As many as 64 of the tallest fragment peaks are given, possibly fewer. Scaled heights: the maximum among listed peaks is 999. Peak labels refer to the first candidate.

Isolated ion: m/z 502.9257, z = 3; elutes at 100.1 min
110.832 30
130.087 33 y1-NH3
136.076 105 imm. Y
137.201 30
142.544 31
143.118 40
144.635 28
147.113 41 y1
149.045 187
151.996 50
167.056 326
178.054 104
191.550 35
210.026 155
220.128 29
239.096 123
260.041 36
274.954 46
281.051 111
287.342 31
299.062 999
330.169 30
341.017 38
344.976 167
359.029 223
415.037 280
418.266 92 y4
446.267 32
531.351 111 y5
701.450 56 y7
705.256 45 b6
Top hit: EHGMSYTGLITGLK
Confidence: 0.90
Modifications: none | Chemical formula: C66H107N17O21S | Calculated monoisotopic mass: 1505.7548 Da | Observed mass: 1505.755 Da

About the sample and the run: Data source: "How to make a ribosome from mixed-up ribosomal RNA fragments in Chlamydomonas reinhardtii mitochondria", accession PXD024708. Species: Chlamydomonas reinhardtii. Peptides were generated by digestion with trypsin. Mass spectrometer used: Q Exactive.